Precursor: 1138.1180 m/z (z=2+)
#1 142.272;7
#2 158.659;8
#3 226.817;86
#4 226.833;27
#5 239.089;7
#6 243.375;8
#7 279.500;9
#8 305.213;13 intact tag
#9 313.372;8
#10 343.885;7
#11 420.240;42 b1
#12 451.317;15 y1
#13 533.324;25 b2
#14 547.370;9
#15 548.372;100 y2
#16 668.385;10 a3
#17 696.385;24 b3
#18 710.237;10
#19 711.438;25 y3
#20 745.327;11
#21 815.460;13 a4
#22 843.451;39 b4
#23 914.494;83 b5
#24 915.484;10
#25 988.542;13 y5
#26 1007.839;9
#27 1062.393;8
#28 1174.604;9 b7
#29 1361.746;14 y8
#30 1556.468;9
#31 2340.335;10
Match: (tmtpro)-DIYFAPYLNYYPK(tmtpro) (0.99)
Calculated monoisotopic mass: 2274.2222 Da
Precursor mass error: -0.3 ppm
Explained intensity: 64%
Bonds covered: 10 of 12
Source protein: DUF3570 domain-containing protein (Bd0652, Q6MQ34)
Position in protein: 301-313
Species: Bdellovibrio bacteriovorus
Neutral mass: 2274.221 Da

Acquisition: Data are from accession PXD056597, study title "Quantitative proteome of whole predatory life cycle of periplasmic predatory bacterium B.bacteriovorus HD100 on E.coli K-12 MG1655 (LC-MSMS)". The sample derives from Bdellovibrio bacteriovorus HD100. Experimental condition: strain: HD100 and K-12 MG1655; material: cell pellet; genotype: wild type; medium: Ca/HEPES buffer. Proteins were proteolysed with trypsin. The spectra were recorded on Orbitrap Fusion Lumos.